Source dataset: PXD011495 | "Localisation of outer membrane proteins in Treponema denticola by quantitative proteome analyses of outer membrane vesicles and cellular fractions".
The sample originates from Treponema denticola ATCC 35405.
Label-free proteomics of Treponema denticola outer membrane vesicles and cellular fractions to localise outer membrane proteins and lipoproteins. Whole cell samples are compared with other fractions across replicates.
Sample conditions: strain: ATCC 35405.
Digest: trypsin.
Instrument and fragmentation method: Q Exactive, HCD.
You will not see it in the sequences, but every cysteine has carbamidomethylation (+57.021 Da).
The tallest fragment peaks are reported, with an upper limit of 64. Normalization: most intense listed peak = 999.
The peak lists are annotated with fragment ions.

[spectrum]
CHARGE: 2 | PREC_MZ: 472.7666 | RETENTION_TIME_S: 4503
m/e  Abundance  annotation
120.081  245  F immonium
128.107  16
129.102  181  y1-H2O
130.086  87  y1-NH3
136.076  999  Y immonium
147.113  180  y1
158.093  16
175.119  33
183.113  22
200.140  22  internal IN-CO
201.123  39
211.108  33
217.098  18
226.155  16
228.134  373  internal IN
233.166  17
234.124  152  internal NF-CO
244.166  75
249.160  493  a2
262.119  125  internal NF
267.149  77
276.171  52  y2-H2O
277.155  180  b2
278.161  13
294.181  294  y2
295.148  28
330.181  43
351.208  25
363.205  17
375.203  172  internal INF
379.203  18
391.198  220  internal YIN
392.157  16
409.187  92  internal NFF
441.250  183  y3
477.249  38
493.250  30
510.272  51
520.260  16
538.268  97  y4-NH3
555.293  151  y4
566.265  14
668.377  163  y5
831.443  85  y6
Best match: IYINFFK
Est. probability: 99%
Modifications: none; Theoretical neutral mass: 943.5167 Da; Error: +2.0 ppm; Matched intensity: 87%; Protein match: Uncharacterized protein (TDE_2712, Q73J64); Taxon: Treponema denticola; Measured neutral mass: 943.519 Da; Order not fixed by the main ion series: none